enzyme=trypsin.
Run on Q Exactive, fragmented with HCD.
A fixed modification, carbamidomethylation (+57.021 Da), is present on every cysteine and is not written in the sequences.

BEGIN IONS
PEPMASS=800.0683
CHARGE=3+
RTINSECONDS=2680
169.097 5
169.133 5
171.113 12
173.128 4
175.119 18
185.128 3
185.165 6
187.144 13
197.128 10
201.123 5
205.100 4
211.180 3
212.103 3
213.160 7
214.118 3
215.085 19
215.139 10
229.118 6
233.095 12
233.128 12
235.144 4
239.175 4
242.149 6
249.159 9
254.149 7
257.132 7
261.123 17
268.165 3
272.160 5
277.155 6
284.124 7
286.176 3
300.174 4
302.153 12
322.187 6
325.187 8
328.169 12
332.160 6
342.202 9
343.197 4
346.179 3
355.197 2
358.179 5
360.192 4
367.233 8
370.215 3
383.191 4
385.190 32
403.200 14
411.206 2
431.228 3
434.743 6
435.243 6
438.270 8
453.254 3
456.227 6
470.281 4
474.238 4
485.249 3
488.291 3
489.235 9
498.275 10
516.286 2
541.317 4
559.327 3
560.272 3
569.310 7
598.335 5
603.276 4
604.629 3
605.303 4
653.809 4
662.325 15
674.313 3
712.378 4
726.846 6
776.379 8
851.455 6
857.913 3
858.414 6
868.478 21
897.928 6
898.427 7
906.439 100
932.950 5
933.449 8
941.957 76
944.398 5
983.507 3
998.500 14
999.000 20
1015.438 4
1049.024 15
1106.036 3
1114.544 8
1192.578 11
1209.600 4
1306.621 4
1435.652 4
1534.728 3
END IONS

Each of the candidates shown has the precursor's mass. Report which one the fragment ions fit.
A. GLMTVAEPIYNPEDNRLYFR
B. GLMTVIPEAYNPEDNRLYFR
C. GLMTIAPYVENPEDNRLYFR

C - GLMTIAPYVENPEDNRLYFR. In terms of matched b and y ions, the counts are 16 for A, 16 for B and 22 for C.

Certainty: 99%
Fragment annotation: 175.119 = y(1); 322.187 = y(2); 485.249 = y(3); 598.335 = y(4); 868.478 = y(6); 434.743 = y(6)^2+; 983.507 = y(7); 1209.600 = y(9); 605.303 = y(9)^2+; 662.325 = y(10)^2+; 726.846 = y(11)^2+; 776.379 = y(12)^2+; 857.913 = y(13)^2+; 906.439 = y(14)^2+; 941.957 = y(15)^2+; 998.500 = y(16)^2+; 1049.024 = y(17)^2+; 1114.544 = y(18)^2+; 171.113 = b(2); 302.153 = b(3); 403.200 = b(4); 516.286 = b(5); 851.455 = y(6)-NH3; 1192.578 = y(9)-NH3; 1306.621 = y(10)-NH3; 653.809 = y(10)-NH3^2+; 1435.652 = y(11)-NH3; 1534.728 = y(12)-NH3; 897.928 = y(14)-NH3^2+; 932.950 = y(15)-H2O^2+; 933.449 = y(15)-NH3^2+; 1106.036 = y(18)-NH3^2+; 385.190 = b(4)-H2O; 498.275 = b(5)-H2O; 569.310 = b(6)-H2O; 488.291 = a(5); 169.097 = internal AP; 185.128 = internal IA; 187.144 = internal TI-CO; 197.128 = internal TI-H2O; 201.123 = internal VE-CO; 205.100 = internal MT-CO; 212.103 = internal NP; 215.085 = internal MT-H2O; 215.139 = internal TI; 229.118 = internal VE; 233.095 = internal MT; 233.128 = internal PY-CO; 249.159 = internal LY-CO; 261.123 = internal PY; 268.165 = internal TIA-H2O; 277.155 = internal LY; 286.176 = internal TIA; 328.169 = internal LMT-H2O; 332.160 = internal APY; 346.179 = internal LMT; 360.192 = internal PYV; 431.228 = internal APYV; 489.235 = internal PYVE; 603.276 = internal PYVEN; 435.243 = y(6)^2+ 13C; 858.414 = y(13)^2+ 13C; 898.427 = y(14)-NH3^2+ 13C; 999.000 = y(16)^2+ 13C